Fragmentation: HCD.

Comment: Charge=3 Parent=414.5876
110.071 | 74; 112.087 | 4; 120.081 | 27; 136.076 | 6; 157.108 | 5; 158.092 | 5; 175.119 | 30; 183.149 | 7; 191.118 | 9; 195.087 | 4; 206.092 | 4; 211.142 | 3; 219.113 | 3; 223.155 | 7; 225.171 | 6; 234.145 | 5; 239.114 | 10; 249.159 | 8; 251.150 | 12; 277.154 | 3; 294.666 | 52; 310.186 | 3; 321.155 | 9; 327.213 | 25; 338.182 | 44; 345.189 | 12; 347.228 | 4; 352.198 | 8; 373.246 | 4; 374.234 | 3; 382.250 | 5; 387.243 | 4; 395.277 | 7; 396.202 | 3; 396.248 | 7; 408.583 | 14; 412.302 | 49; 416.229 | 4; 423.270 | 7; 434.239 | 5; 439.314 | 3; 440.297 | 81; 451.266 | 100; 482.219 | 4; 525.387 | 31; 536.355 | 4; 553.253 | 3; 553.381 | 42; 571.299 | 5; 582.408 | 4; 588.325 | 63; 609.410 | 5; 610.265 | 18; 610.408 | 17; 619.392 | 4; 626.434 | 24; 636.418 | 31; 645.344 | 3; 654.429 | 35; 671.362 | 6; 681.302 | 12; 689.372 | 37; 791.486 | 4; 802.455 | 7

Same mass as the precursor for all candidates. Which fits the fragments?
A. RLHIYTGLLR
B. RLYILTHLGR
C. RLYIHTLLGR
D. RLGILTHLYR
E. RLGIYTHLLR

D = RLGILTHLYR. Matched b and y ions: 1 for A, 1 for B, 1 for C, 14 for D and 4 for E.

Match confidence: 0.99
What each peak is: Imm-H 110.071 | Imm-R-17 112.087 | Imm-Y 136.076 | y1-18 157.108 | y1-17 158.092 | y1 175.119 | internal HL-28 223.155 | internal TH 239.114 | internal LY-28 249.159 | internal HL 251.150 | internal LY 277.154 | y4^2 294.666 | b3-17 310.186 | y2-17 321.155 | b3 327.213 | y2 338.182 | y5^2 345.189 | internal LTH 352.198 | b7-18^2 387.243 | b7^2 396.248 | parent-18^3 408.583 | a4 412.302 | b4-17 423.270 | y3-17 434.239 | b4 440.297 | y3 451.266 | a5 525.387 | b5-17 536.355 | b5 553.381 | y4-17 571.299 | y4 588.325 | a6 626.434 | b6-18 636.418 | b6 654.429 | y5-18 671.362 | y5 689.372 | b7 791.486 | y6 802.455